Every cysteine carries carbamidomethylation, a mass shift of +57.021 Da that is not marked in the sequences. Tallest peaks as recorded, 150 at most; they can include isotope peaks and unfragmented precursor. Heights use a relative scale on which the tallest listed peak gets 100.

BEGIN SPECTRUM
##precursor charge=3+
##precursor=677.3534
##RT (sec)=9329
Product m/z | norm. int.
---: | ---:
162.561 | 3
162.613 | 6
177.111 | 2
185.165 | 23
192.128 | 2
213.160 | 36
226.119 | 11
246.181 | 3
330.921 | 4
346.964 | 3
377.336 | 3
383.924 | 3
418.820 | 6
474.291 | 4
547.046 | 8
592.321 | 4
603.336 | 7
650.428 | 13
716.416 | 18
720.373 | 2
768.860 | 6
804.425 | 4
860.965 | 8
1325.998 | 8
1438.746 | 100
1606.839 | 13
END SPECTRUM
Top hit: LVLPAPQIS(+79.97)DAELEEVVK (90%)
Modified residues: phosphorylation on S9 | Monoisotopic mass: 2029.0384 Da | Matched intensity: 74% | Backbone bonds with an ion: 6 of 17 | Neutral mass: 2029.038 Da
Identified fragments: a2 = 185.165; b2 = 213.160; int(PQ) = 226.119; y2 = 246.181; y4 = 474.291; y5 = 603.336; y6 = 716.416; y13(2+) = 768.860; y13-H3PO4 = 1438.746; y15-H3PO4 = 1606.839

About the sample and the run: The material is from Carassius carassius. The protease here was trypsin. Mass spectrometer used: Q Exactive.